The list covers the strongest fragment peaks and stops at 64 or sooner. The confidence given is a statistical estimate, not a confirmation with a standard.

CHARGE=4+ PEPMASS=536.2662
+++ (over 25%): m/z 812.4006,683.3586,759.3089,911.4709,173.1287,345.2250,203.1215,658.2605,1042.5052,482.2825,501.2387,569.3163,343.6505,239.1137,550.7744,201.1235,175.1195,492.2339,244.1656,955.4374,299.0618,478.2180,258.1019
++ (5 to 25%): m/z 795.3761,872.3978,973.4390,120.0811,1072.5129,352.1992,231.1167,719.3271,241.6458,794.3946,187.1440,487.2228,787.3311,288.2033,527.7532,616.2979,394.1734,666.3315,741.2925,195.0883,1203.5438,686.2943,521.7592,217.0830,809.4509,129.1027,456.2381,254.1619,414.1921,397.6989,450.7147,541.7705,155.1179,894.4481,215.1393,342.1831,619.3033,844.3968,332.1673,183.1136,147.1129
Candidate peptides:
- M[Oxidation]RPSTD[Dehydrated]TITVMVENSHGLR 40%
- M[Oxidation]RPST[Dehydrated]DTITVMVENSHGLR 25%
- M[Oxidation]RPS[Dehydrated]TDTITVMVENSHGLR 20%
These differ only in where the modification sits.
Observed mass: 2141.036 Da
Fragment matches for the leading candidate: 173.1287 internal TV-CO, 175.1195 y1, 183.1136 internal TV-H2O, 187.1440 internal TI-CO, 195.0883 internal HG, 201.1235 internal TV, 203.1215 internal VM-CO, 215.1393 internal TI, 231.1167 internal VM, 241.6458 y4²⁺, 254.1619 internal RP, 288.2033 y2, 342.1831 y6²⁺, 343.6505 b6²⁺, 345.2250 y3, 394.1734 b7²⁺, 397.6989 y7-H2O²⁺, 450.7147 b8²⁺, 456.2381 y8²⁺, 482.2825 y4, 492.2339 b9-H2O²⁺, 501.2387 b9²⁺, 521.7592 y9²⁺, 541.7705 b10-H2O²⁺, 550.7744 b10²⁺, 569.3163 y5, 616.2979 b11²⁺, 666.3315 y6-NH3, 683.3586 y6, 686.2943 b6, 794.3946 y7-H2O, 795.3761 y7-NH3, 812.4006 y7, 894.4481 y8-NH3, 911.4709 y8, 1042.5052 y9

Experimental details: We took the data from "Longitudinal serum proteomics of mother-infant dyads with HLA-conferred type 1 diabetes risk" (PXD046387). Species: Homo sapiens. The sample: material: serum; clinical group: HLA-conferred type 1 diabetes risk. The digest was prepared with trypsin. The spectra come from Q Exactive HF, and fragmentation was by HCD.